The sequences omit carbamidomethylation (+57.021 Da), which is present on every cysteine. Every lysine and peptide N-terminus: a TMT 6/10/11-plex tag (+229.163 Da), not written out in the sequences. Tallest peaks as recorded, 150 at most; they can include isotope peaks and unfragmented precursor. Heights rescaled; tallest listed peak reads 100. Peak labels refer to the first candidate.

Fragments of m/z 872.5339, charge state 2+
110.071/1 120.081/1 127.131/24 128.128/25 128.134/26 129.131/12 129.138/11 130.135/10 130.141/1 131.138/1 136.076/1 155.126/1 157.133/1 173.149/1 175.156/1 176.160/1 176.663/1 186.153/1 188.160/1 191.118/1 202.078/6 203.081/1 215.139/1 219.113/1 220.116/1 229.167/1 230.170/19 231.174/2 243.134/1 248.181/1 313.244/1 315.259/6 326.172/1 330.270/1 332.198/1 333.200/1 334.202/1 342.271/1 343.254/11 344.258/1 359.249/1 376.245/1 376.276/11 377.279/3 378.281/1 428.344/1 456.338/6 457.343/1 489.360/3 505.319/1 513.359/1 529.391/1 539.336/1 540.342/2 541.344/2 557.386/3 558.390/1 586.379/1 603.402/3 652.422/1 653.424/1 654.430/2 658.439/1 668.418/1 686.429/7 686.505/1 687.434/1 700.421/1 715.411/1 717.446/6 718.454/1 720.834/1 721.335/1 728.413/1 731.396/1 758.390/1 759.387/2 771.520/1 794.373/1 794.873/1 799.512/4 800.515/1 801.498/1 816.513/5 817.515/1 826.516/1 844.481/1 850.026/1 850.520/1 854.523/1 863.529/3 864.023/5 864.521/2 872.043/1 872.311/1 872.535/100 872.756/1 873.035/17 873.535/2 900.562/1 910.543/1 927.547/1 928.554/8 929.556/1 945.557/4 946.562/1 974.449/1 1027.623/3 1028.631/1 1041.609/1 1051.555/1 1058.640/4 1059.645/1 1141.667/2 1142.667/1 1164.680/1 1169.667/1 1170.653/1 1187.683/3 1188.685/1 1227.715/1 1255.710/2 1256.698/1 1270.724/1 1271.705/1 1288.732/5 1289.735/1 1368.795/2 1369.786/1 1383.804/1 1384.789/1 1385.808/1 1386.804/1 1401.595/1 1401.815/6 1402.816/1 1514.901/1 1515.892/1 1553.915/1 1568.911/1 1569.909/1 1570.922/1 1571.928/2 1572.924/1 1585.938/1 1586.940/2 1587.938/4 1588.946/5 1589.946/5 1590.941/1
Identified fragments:
376.276: y1
489.360: y2
603.402: y3
717.446: y4
816.513: y5
945.557: y6
1058.640: y7
1187.683: y8
1288.732: y9
1401.815: y10
343.254: b1
456.338: b2
557.386: b3
686.429: b4
799.512: b5
928.554: b6
1027.623: b7
1141.667: b8
1255.710: b9
1368.795: b10
359.249: y1-NH3
586.379: y3-NH3
700.421: y4-NH3
927.547: y6-H2O
1041.609: y7-NH3
1169.667: y8-H2O
1170.653: y8-NH3
1270.724: y9-H2O
1271.705: y9-NH3
1383.804: y10-H2O
1384.789: y10-NH3
668.418: b4-H2O
910.543: b6-H2O
315.259: a1
428.344: a2
529.391: a3
771.520: a5
900.562: a6
1227.715: a9
863.529: p-H2O++
864.023: p-NH3++
872.535: p++
215.139: LT internal
243.134: EL internal
230.170: intact tag
127.131: reporter ion
128.128: reporter ion
128.134: reporter ion
129.131: reporter ion
129.138: reporter ion
130.135: reporter ion
130.141: reporter ion
131.138: reporter ion
231.174: intact tag iso1
344.258: b1 iso1
377.279: y1 iso1
378.281: y1 iso2
457.343: b2 iso1
558.390: b3 iso1
687.434: b4 iso1
718.454: y4 iso1
800.515: b5 iso1
817.515: y5 iso1
864.521: p-NH3++ iso1
873.035: p++ iso1
873.535: p++ iso2
929.556: b6 iso1
946.562: y6 iso1
1028.631: b7 iso1
1059.645: y7 iso1
1142.667: b8 iso1
1188.685: y8 iso1
1289.735: y9 iso1
1402.816: y10 iso1
Suggested sequence: ILTELEVNNLK
Posterior probability: 99%
Mods: only the fixed ones
Formula: C73[13C]8H140N16[15N]2O23
Calculated mass: 1743.0548 Da
Precursor mass error: -0.9 ppm
Explained intensity: 84%
Backbone bonds with an ion: 10 of 10
From protein: Pseudouridine synthase (EU348_10845, A0A411DU56)
Location: 292-302

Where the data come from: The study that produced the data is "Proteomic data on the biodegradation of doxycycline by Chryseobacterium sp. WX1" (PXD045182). The sample was prepared from Chryseobacterium sp. P567. Recorded for this sample: strain: WX1; material: cells; time: 24 h; medium: doxycycline degradation medium. The enzyme used for digestion was trypsin. Instrument used: Orbitrap Exploris 480. Fragmentation used: HCD.